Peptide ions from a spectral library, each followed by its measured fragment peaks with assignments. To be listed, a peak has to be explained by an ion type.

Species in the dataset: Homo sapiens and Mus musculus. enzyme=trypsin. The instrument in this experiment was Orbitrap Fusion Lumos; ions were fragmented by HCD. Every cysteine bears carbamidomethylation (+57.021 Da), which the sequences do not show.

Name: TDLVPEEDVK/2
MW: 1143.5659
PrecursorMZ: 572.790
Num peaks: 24
147.113 1 y1
185.165 3 int(LV-CO)
189.087 4 a2
213.160 1 int(LV)
217.082 17 b2
227.103 2 int(PE)
246.182 4 y2
302.172 3 a3
312.156 1 b3-H2O
330.167 43 b3
356.146 2 int(PEE)
358.677 5 y6++
361.209 2 y3
401.240 5 a4
429.235 4 b4
471.173 13 int(PEED)
490.252 4 y4
570.241 9 int(PEEDV)
619.294 2 y5
698.336 2 y6-H2O
716.347 100 y6
815.415 15 y7
928.499 10 y8
1043.526 2 y9
Probability: 0.99

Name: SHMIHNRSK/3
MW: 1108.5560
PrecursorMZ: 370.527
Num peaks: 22
197.103 31 a2
207.088 9 b2-H2O
225.098 100 b2
312.173 8 y5-H2O++
312.665 13 y5-NH3++
321.178 62 y5++
341.516 47 y8+++
356.139 55 b3
377.720 21 y6++
382.191 20 int(HMI)
390.246 10 y3
438.721 9 b7++
443.240 36 y7++
469.223 12 b4
486.279 9 y4-H2O
487.263 24 y4-NH3
504.289 80 y4
511.770 11 y8++
624.322 13 y5-NH3
641.348 60 y5
754.432 21 y6
885.469 7 y7
Probability: 0.99

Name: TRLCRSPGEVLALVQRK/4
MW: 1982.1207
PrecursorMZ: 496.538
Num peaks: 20
147.113 6 y1
265.674 13 y4++
303.214 4 y2
322.216 16 y5++
357.735 11 y6++
414.275 7 y7++
431.273 43 y3
464.743 5 b8++
492.284 4 parent-NH3++++
492.535 7 parent-NH3++++ iso1
513.316 4 y4-NH3
529.264 82 b9++
530.341 69 y4
578.798 92 b10++
635.341 71 b11++
643.425 49 y5
670.859 100 b12++
714.462 46 y6
727.401 35 b13++
827.546 6 y7
Probability: 0.99

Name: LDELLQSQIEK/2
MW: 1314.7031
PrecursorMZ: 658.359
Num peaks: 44
147.113 7 y1
199.181 2 int(LL-CO)
201.124 16 a2
215.139 6 int(EL-CO)
216.098 3 int(QS)
227.176 3 int(LL)
229.119 46 b2
242.150 4 int(LQ)
243.134 7 int(EL)
245.077 11 int(DE)
258.145 6 y2-H2O
276.156 10 y2
329.183 3 int(LQS)
330.167 5 a3
340.151 5 b3-H2O
344.157 3 int(QSQ)
355.235 2 int(LLQ)
358.161 73 b3
389.240 10 y3
423.241 3 y7++
443.251 9 a4
453.235 4 b4-H2O
457.241 4 int(LQSQ)
471.246 30 b4
500.273 3 y4-NH3
517.299 7 y4
556.335 6 a5
584.330 6 b5
604.331 49 y5
712.388 2 b6
714.379 9 y6-H2O
715.364 20 y6-NH3
732.390 69 y6
827.463 2 y7-H2O
828.448 3 y7-NH3
845.473 100 y7
927.479 2 b8
941.527 2 y8-NH3
958.557 39 y8
1069.589 5 y9-H2O
1070.579 3 y9-NH3
1087.599 33 y9
1185.602 2 y10-NH3
1202.626 28 y10
Probability: 0.99

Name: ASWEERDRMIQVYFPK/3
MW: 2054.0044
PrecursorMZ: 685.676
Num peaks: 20
147.113 8 y1
159.092 3 imm W
226.155 14 y2-H2O
244.166 52 y2
391.234 6 y3
515.740 2 b8++
591.328 4 y9++
637.802 2 b10++
679.673 3 parent-H2O+++
701.831 11 b11++
726.892 2 y11++
742.853 2 b12-NH3++
751.365 23 b12++
791.416 2 y12++
832.896 46 b13++
847.422 2 y13-NH3++
874.369 6 b7
897.925 2 b14-NH3++
906.430 80 b14++
906.931 100 b14++ iso1
Probability: 0.99